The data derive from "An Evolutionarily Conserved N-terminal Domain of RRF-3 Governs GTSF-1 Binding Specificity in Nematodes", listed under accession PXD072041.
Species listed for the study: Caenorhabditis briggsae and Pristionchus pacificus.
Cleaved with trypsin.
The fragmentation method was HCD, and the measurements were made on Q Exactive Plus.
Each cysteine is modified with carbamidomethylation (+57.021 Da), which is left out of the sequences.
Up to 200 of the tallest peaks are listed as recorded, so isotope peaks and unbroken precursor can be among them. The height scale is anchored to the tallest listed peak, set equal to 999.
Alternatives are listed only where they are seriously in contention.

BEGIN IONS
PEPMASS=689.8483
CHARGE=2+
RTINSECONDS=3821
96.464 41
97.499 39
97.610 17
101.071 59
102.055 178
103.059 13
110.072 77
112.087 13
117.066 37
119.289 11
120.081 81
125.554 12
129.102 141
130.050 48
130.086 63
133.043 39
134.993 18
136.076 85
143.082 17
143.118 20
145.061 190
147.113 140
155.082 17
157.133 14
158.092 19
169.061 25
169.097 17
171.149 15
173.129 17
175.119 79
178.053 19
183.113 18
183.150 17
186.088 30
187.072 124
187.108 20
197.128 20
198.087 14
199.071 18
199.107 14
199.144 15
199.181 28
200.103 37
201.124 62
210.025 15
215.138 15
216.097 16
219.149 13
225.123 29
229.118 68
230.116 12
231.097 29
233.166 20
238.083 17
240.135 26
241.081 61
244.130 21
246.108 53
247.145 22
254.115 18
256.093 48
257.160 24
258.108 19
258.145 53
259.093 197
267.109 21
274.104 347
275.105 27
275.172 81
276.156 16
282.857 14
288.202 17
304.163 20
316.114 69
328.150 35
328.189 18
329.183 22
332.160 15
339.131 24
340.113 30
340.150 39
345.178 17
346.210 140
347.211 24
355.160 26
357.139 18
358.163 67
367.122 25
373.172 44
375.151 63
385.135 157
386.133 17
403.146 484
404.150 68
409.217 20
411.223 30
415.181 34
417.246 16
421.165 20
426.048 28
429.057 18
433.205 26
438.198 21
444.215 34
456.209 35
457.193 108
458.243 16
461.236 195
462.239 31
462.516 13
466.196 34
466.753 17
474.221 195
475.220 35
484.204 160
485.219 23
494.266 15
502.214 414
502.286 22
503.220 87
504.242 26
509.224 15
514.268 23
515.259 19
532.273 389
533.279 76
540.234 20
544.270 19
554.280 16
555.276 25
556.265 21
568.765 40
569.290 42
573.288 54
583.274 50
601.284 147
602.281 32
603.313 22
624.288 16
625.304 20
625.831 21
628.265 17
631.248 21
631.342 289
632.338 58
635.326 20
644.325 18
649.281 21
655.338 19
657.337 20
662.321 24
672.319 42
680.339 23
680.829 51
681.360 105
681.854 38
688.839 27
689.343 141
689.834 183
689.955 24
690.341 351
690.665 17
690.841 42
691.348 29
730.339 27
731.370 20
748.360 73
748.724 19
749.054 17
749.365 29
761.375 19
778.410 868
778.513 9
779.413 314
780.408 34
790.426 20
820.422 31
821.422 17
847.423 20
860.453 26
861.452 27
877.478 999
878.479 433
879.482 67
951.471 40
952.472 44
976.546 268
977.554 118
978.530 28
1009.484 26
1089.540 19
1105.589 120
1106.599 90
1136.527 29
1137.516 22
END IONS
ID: SGEEVVFVADAQK
Probability: 99%
Next best: n/a
Elemental formula: C60H95N15O22 | Error: +3.2 ppm | Matched intensity: 70% | Bond coverage: 11 of 12 | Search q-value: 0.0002 | Protein: 39S ribosomal protein L28, mitochondrial (WBGene00106943, A0A2A6D0H0) | Protein positions: 442-454 | Residues whose order the peaks leave open: S1-G2
Fragment ions: imm Q 101.071; imm E 102.055; imm E+i 103.059; a2 117.066; imm F 120.081; y1-18 129.102; y1-17 130.086; b2 145.061; y1 147.113; internal GE-18 169.061; internal VV-28 171.149; internal GE 187.072; internal VV 199.144; internal AQ 200.103; internal EV-28 201.124; internal VF-28 219.149; internal EV 229.118; internal EE-28 231.097; internal EE-18 241.081; a3 246.108; internal VF 247.145; b3-18 256.093; y2-18 257.160; internal ADA 258.108; y2-17 258.145; internal EE 259.093; b3 274.104; b3+i 275.105; y2 275.172; internal GEE 316.114; internal EVV 328.189; y3-17 329.183; internal EEV-18 340.150; y3 346.210; y3+i 347.211; internal EEV 358.163; a4 375.151; b4-18 385.135; b4 403.146; b4+i 404.150; internal GEEV 415.181; internal VFVA 417.246; internal FVAD 433.205; y4 461.236; y4+i 462.239; a5 474.221; a5+i 475.220; b5-18 484.204; b5 502.214; b5+i 503.220; y5-18 514.268; y5 532.273; y5+i 533.279; a6 573.288; b6-18 583.274; b6 601.284; y6 631.342; b7-18 730.339; y7 778.410; y7+i 779.413; b8 847.423; y8-17 860.453; y8-17+i 861.452; y8 877.478; y8+i 878.479; y8+2i 879.482; y9 976.546; y9+i 977.554; y10 1105.589; y10+i 1106.599